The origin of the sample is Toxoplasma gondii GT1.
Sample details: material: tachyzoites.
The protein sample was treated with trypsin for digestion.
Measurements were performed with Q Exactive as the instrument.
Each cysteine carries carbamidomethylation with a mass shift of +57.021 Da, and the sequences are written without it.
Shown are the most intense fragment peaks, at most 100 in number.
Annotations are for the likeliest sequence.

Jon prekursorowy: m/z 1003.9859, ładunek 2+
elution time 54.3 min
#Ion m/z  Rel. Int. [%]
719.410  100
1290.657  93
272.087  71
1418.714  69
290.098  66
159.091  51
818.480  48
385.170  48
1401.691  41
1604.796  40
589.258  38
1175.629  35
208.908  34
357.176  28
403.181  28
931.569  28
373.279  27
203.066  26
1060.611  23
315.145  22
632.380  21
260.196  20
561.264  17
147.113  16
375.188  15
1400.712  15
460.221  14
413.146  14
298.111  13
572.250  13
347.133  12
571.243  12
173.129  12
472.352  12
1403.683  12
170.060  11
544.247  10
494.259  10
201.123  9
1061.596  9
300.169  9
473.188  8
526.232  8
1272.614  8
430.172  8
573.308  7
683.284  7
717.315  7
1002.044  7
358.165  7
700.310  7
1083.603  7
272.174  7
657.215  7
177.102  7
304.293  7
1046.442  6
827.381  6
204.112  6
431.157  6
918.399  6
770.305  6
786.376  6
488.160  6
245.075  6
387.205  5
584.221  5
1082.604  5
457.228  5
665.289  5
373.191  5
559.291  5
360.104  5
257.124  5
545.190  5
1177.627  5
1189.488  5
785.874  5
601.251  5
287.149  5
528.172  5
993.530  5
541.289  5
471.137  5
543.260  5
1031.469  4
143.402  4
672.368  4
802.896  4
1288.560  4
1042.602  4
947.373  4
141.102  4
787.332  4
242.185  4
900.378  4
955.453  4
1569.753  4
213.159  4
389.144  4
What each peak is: {"147.11": "y(1)", "260.20": "y(2)", "373.28": "y(3)", "472.35": "y(4)", "632.38": "y(5)", "719.41": "y(6)", "818.48": "y(7)", "931.57": "y(8)", "1060.61": "y(9)", "1175.63": "y(10)", "1290.66": "y(11)", "1418.71": "y(12)", "1604.80": "y(13)", "802.90": "y(13)^2", "203.07": "b(2)", "290.10": "b(3)", "403.18": "b(4)", "589.26": "b(5)", "717.32": "b(6)", "947.37": "b(8)", "1189.49": "b(10)", "1288.56": "b(11)", "242.19": "y(2)-H2O", "1042.60": "y(9)-H2O", "1400.71": "y(12)-H2O", "1401.69": "y(12)-NH3", "272.09": "b(3)-H2O", "385.17": "b(4)-H2O", "375.19": "a(4)", "561.26": "a(5)", "173.13": "int(SL-CO)", "201.12": "int(SL)", "213.16": "int(LV)", "245.08": "int(DE)", "272.17": "int(LW-CO)", "287.15": "int(WQ-CO)", "300.17": "int(LW)", "315.15": "int(WQ)", "360.10": "int(DDE)", "373.19": "int(CVL)", "387.21": "int(SLW)", "430.17": "int(WQD)", "457.23": "int(DELV)", "460.22": "int(LVSC)", "473.19": "int(DDEL)", "488.16": "int(QDDE)", "159.09": "imm. W"}
Candidate peptides:
#1 SDSLWQDDELVSCVLLK (confidence 0.99)
Mods: only the fixed ones
Formula: C87H139N21O31S
Calculated mass: 2005.9667 Da
Matched intensity: 73%
Backbone bonds with an ion: 15 of 16
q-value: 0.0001